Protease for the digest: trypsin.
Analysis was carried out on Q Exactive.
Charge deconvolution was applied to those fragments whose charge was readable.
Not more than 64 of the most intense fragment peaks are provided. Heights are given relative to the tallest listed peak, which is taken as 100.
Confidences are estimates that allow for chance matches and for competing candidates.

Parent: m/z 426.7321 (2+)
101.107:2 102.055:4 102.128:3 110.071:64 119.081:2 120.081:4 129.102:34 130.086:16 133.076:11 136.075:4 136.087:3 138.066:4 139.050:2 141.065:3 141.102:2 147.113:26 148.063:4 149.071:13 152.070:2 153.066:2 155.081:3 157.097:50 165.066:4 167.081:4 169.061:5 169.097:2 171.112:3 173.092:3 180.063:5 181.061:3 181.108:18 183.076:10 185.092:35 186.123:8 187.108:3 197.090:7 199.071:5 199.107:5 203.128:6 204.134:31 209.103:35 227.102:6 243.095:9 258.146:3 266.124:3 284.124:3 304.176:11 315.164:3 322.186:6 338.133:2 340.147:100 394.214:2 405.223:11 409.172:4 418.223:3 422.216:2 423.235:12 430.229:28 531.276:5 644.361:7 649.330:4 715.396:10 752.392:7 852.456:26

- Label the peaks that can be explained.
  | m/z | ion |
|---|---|
| 101.107 | Imm-K |
| 102.055 | Imm-E |
| 110.071 | Imm-H |
| 129.102 | y1-H2O |
| 130.086 | y1-NH3 |
| 147.113 | y1 |
| 171.112 | TP-CO internal |
| 181.108 | a2 |
| 186.123 | y2-H2O |
| 187.108 | y2-NH3 |
| 199.107 | TP internal |
| 204.134 | y2 |
| 209.103 | b2 |
| 227.102 | PE internal |
| 284.124 | PEG internal |
| 304.176 | b3-H2O |
| 315.164 | y3-H2O |
| 322.186 | b3 |
| 405.223 | b4-H2O |
| 418.223 | prec-NH3^2+ |
| 423.235 | b4 |
| 430.229 | y4 |
| 531.276 | y5 |
| 644.361 | y6 |
| 649.330 | b6 |
| 715.396 | y7 |
| 852.456 | prec |

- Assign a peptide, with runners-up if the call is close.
  * HALTPEGK, probability 0.99

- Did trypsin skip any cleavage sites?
  No, none.

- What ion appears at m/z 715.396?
  m/z 715.396 is assigned as y7, that is, the last 7 residues (ALTPEGK), charge 1+.

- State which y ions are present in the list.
  y1, y2, y4, y5, y6 and y7.